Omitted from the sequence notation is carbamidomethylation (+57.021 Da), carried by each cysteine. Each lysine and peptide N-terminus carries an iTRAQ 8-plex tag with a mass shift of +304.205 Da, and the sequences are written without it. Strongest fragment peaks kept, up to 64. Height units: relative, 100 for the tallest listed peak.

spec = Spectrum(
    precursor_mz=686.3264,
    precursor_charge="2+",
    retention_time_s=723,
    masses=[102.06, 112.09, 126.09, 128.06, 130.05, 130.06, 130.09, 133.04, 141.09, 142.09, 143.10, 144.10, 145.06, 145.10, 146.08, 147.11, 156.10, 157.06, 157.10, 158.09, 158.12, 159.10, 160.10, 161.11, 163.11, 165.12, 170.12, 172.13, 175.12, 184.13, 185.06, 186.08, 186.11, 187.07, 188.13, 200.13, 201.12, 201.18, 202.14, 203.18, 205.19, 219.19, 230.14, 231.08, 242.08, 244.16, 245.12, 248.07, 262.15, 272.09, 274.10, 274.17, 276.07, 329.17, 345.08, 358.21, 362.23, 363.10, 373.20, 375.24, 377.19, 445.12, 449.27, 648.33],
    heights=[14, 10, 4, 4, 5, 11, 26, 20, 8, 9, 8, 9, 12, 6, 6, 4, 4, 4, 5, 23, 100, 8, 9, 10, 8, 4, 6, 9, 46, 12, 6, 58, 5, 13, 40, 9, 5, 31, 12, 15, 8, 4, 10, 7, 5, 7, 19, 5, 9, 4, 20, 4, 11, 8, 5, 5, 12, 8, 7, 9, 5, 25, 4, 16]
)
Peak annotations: y1+ at 175.12, y2+ at 262.15, y3+ at 375.24, y6+ at 648.33, b1+ at 362.23, b2+ at 449.27, y1-NH3+ at 158.09, y2-NH3+ at 245.12, y3-NH3+ at 358.21, Imm-E at 102.06, Imm-R-NH3 at 112.09, Imm-C(cam) at 133.04
First choice: GSCDSGELSR (confidence 99%)
Elemental formula: C46[13C]7H90N17[15N]O22S
Theoretical neutral mass: 1370.6403 Da
Error: -1.5 ppm
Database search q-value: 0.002
Neutral mass: 1370.638 Da

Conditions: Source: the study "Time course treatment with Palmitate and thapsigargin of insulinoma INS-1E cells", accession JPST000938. This sample is of Rattus rattus origin. Conditions of this sample: material: INS-1E insulinoma cells; strain: INS-1E. The proteins had been digested by trypsin. Precursors were fragmented using HCD; instrument: LTQ Orbitrap Velos.